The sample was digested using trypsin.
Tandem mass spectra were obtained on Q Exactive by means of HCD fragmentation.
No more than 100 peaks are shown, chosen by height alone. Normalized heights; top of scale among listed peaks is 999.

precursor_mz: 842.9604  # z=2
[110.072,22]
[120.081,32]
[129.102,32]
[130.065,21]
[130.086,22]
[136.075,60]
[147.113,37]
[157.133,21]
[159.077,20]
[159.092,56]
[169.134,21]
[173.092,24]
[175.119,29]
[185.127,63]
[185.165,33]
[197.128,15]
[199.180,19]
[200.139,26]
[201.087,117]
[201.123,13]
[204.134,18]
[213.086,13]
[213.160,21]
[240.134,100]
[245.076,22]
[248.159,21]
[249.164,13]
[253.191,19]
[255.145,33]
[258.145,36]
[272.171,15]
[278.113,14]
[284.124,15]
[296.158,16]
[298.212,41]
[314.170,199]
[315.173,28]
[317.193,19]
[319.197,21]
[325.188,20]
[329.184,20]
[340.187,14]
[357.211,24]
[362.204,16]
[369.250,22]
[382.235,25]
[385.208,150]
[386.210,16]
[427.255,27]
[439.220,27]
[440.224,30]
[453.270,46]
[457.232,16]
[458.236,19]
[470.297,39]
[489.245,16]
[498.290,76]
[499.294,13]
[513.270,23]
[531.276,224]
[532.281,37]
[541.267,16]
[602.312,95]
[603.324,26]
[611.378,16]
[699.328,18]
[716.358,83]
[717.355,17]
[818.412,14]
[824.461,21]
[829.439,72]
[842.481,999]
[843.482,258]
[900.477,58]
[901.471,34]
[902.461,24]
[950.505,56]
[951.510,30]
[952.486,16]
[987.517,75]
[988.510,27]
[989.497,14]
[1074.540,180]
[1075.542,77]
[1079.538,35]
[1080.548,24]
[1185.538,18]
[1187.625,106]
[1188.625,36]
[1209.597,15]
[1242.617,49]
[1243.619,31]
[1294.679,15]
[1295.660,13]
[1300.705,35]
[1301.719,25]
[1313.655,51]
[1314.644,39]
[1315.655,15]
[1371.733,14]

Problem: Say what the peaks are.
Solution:
mz,ion
129.102,y(1)-H2O
130.086,y(1)-NH3
147.113,y(1)
157.133,internal LA-CO
159.077,internal SA
173.092,a(2)
185.127,internal LA
201.087,b(2)
201.123,internal LS
213.086,internal PD
248.159,y(2)
284.124,internal APD
296.158,b(3)-H2O
298.212,internal LAL
314.170,b(3)
315.173,b(3) isotope
319.197,y(3)
357.211,a(4)
385.208,b(4)
386.210,b(4) isotope
427.255,internal ELAL
470.297,a(5)
498.290,b(5)
499.294,b(5) isotope
513.270,y(5)-H2O
531.276,y(5)
532.281,y(5) isotope
602.312,y(6)
611.378,b(6)
699.328,y(7)-NH3
716.358,y(7)
717.355,y(7) isotope
829.439,y(8)
900.477,y(9)
987.517,y(10)
1074.540,y(11)
1075.542,y(11) isotope
1187.625,y(12)
1188.625,y(12) isotope
1300.705,y(13)
1301.719,y(13) isotope
1371.733,y(14)

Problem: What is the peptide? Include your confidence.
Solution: {"AELALLSSALNAPDATK": "99%"}

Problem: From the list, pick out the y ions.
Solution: y1, y2, y3, y5, y6, y7, y8, y9, y10, y11, y12, y13 and y14.